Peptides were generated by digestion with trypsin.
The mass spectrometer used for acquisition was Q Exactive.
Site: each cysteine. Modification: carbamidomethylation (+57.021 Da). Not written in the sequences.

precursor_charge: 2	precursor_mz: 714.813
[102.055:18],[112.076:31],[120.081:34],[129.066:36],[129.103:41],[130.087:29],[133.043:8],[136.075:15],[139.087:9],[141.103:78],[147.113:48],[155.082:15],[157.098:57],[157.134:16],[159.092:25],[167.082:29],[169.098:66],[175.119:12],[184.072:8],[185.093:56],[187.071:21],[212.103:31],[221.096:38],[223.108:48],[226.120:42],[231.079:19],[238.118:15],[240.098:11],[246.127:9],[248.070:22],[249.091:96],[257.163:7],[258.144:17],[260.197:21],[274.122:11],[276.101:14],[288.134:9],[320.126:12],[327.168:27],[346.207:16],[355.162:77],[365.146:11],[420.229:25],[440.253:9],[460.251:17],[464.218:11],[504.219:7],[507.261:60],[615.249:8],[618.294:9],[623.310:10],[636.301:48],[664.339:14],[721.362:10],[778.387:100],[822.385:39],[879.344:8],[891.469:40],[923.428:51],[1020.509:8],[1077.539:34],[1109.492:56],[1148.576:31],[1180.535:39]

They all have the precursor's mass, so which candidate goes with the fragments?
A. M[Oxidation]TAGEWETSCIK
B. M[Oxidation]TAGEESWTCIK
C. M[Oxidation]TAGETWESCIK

Answer: C
b and y ion matches: 9 for A, 8 for B and 11 for C.

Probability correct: 0.99
Matched peaks: 147.113 y1; 260.197 y2; 420.229 y3; 507.261 y4; 636.301 y5; 822.385 y6; 923.428 y7; 1109.492 y9; 1180.535 y10; 249.091 b2; 320.126 b3; 129.103 y1-H2O; 130.087 y1-NH3; 618.294 y5-H2O; 185.093 b2-CH4SO; 231.079 b2-H2O; 221.096 a2; 102.055 Imm-E; 133.043 Imm-C(cam); 159.092 Imm-W
Probably co-isolated: LAPAGEIGGGFNAQK (2+, m/z 715.38): 346.207 y3; 460.251 y4; 664.339 y6; 721.362 y7; 778.387 y8; 891.469 y9; 1020.509 y10; 1077.539 y11; 1148.576 y12